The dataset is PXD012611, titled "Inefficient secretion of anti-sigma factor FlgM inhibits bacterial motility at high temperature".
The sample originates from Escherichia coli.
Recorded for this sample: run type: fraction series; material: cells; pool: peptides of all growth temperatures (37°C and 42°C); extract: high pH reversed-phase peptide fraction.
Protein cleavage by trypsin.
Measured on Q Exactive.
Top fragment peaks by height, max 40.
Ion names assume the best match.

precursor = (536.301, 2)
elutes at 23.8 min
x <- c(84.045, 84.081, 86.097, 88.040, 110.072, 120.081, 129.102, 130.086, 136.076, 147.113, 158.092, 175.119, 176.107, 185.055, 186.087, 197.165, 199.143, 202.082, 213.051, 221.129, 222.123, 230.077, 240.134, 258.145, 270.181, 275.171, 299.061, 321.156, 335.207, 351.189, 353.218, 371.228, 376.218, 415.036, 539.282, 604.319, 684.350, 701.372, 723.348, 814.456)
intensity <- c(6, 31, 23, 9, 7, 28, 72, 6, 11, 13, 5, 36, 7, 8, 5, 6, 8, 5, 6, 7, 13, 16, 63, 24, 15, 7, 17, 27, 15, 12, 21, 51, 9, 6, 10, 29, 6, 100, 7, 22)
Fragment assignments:
175.119 → y1
604.319 → y5
701.372 → y6
351.189 → y6²⁺
814.456 → y7
258.145 → b2
371.228 → b3
158.092 → y1-NH3
684.350 → y6-NH3
240.134 → b2-H2O
353.218 → b3-H2O
84.045 → immonium E-H2O
84.081 → immonium K-NH3
86.097 → immonium L/I
120.081 → immonium F
Proposed sequence: EKLPPGFQR
Confidence in the match: 99%
Not ruled out: none
Mods: none
Formula: C49H78N14O13
Theoretical neutral mass: 1070.5873 Da
Intensity explained: 59%
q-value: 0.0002
Source protein: Acetyl-coenzyme A carboxylase carboxyl transferase subunit beta (accD, P0A9Q6)